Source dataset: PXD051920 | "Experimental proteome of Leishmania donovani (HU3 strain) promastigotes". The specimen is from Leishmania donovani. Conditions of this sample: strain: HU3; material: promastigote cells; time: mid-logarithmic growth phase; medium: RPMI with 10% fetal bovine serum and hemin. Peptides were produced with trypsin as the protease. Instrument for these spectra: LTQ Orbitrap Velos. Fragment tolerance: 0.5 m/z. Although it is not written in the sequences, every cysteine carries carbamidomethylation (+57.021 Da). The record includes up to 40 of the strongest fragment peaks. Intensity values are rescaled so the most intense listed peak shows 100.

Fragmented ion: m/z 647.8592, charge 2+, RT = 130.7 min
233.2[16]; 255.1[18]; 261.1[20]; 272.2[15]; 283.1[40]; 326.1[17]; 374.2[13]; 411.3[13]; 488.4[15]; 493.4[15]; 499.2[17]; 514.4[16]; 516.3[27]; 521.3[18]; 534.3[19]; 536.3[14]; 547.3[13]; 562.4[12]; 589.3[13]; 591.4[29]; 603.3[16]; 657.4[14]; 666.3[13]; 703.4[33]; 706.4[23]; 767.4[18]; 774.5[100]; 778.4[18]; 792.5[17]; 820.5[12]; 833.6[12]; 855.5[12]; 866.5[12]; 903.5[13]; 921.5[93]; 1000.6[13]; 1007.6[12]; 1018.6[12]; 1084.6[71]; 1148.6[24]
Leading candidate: LPYFANTEVIK
Certainty: 99%
Modified residues: none | Theoretical neutral mass: 1293.6969 Da | Intensity explained: 54% | Bonds covered: 8 of 10 | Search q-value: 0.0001 | Taxon: Leishmania donovani | Measured neutral mass: 1293.704 Da | Residues the ladder does not order: E8-I10
Fragment annotation: 374.2 is b3, 488.4 is y4, 493.4 is a4, 521.3 is b4, 589.3 is y5, 591.4 is y10^2+, 703.4 is y6, 706.4 is b6, 774.5 is y7, 903.5 is y8-H2O, 921.5 is y8, 1007.6 is a9, 1018.6 is b9-NH3, 1084.6 is y9, 1148.6 is b10